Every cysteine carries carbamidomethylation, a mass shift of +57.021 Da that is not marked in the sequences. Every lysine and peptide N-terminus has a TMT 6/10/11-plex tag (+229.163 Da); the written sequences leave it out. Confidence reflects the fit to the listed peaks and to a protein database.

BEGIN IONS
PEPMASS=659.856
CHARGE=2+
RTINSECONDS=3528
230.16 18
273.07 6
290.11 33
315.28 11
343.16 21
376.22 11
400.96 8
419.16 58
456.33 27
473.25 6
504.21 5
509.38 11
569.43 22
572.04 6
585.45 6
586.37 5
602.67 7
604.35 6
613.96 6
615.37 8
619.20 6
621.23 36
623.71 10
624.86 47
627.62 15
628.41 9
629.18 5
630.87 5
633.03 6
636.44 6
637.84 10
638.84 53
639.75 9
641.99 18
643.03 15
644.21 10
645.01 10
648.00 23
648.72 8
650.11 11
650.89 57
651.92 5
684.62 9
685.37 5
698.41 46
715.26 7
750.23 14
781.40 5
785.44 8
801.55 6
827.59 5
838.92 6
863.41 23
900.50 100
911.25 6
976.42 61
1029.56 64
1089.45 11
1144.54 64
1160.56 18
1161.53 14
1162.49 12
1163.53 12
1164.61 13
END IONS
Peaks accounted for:
- y2 +DR, 290.11
- y3 +E, 419.16
- y5 +SD, 621.23
- y6 +E, 750.23
- y7 +L, 863.41
- y8 +L, 976.42
- b1 +I, 343.16
- b2 +L, 456.33
- b3 +L, 569.43
- b4 +E, 698.41
- b5 +S, 785.44
- b6 +D, 900.50
- b7 +E, 1029.56
- b8 +D, 1144.54
- y2-NH3, 273.07
- a1, 315.28
- precursor-H2O++, 650.89
Potential peptides:
1. ILLESDEDR | secure
Mods: only the fixed ones
Elemental formula: C53[13C]4H96N13[15N]O21
Explained intensity: 56%
Bond coverage: 8 of 8
Protein: Ubiquitin carboxyl-terminal hydrolase 34 (USP34, Q70CQ2)
Neutral mass: 1317.697 Da
Stretches of unproven order: none

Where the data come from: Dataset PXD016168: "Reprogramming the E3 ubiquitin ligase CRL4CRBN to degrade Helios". Species of origin: Homo sapiens. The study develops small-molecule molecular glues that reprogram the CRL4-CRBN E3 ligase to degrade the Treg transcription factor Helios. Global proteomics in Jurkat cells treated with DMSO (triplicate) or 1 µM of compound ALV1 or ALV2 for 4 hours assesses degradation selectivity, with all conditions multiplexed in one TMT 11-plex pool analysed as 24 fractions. Sample details: run type: fraction series; strain: Jurkat; material: cells; health: T-cell acute lymphoblastic leukemia cell line; time: 4 hours; tmt channels: vehicle (DMSO) x3, ALV1 1 µM, ALV2 1 µM; fraction: 1. The protease used was trypsin. Fragmentation was carried out by CID, with Orbitrap Fusion Lumos as the instrument. MS2 resolution: low (0.5 m/z tolerance).